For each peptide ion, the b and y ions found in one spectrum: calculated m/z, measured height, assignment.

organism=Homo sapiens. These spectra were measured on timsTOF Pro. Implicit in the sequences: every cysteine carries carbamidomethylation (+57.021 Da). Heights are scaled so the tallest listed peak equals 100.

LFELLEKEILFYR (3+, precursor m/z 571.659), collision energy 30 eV
598.335 ... 100 (y4)
549.303 ... 78 (y8^2+)
711.419 ... 76 (y5)
840.461 ... 76 (y6)
662.387 ... 74 (y10^2+)
800.443 ... 73 (y12^2+)
485.251 ... 72 (y3)
726.909 ... 71 (y11^2+)
390.202 ... 40 (b3)
1323.767 ... 36 (y10)
243.129 ... 35 (y3^2+)
605.845 ... 35 (y9^2+)
484.782 ... 34 (y7^2+)
1097.599 ... 32 (y8)
261.160 ... 31 (b2)
616.370 ... 31 (b5)
356.213 ... 29 (y5^2+)
503.286 ... 22 (b4)
1002.551 ... 19 (b8)
968.556 ... 17 (y7)
745.413 ... 16 (b6)
1115.635 ... 15 (b9)
1210.683 ... 15 (y9)
873.508 ... 11 (b7)
338.182 ... 9 (y2)

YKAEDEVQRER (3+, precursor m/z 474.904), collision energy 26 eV
566.273 ... 100 (y9^2+)
408.720 ... 58 (y6^2+)
630.321 ... 40 (y10^2+)
344.198 ... 38 (y5^2+)
466.233 ... 34 (y7^2+)
530.755 ... 34 (y8^2+)
292.166 ... 32 (b2)
736.315 ... 31 (b6)
460.263 ... 20 (y3)

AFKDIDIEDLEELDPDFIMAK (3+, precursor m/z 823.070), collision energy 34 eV
821.423 ... 100 (y7)
411.215 ... 86 (y7^2+)
524.253 ... 81 (b9^2+)
645.317 ... 73 (b11^2+)
466.740 ... 66 (b8^2+)
525.270 ... 59 (y9^2+)
709.838 ... 58 (b12^2+)
1061.001 ... 58 (y18^2+)
580.795 ... 58 (b10^2+)
349.190 ... 57 (y3)
936.450 ... 56 (y8)
823.893 ... 55 (b14^2+)
462.274 ... 51 (y4)
803.430 ... 50 (b7)
609.343 ... 48 (y5)
1160.583 ... 42 (b10)
468.728 ... 40 (y8^2+)
932.472 ... 39 (b8)
766.380 ... 37 (b13^2+)
347.208 ... 35 (b3)
1047.499 ... 34 (b9)
654.313 ... 33 (y11^2+)
1418.669 ... 33 (b12)
724.370 ... 30 (y6)
1178.576 ... 28 (y10)
575.319 ... 27 (b5)
1125.048 ... 27 (y19^2+)
1420.703 ... 25 (y12)
1307.619 ... 23 (y11)
462.235 ... 22 (b4)
690.346 ... 22 (b6)
1289.626 ... 21 (b11)
1049.534 ... 18 (y9)

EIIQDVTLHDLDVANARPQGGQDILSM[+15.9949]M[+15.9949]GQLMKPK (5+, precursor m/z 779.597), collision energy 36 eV
648.330 ... 100 (y11^2+)
801.465 ... 80 (y7)
874.447 ... 79 (b16^2+)
744.444 ... 77 (y6)
952.497 ... 77 (b17^2+)
1001.024 ... 77 (b18^2+)
244.166 ... 76 (y2)
746.388 ... 68 (b13^2+)
503.301 ... 63 (y4)
243.134 ... 62 (b2)
616.385 ... 61 (y5)
484.277 ... 54 (b4)
698.372 ... 49 (b6)
826.414 ... 49 (y14^2+)
1243.617 ... 47 (b23^2+)
372.261 ... 41 (y3)
948.501 ... 40 (y8)
1095.536 ... 33 (y9)
474.754 ... 12 (y8^2+)

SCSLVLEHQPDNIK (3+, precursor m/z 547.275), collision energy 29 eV
586.320 ... 100 (y5)
547.254 ... 89 (b5)
335.102 ... 73 (b3)
490.743 ... 68 (y8^2+)
696.878 ... 59 (y12^2+)
851.437 ... 45 (y7)
1192.632 ... 43 (y10)
596.820 ... 34 (y10^2+)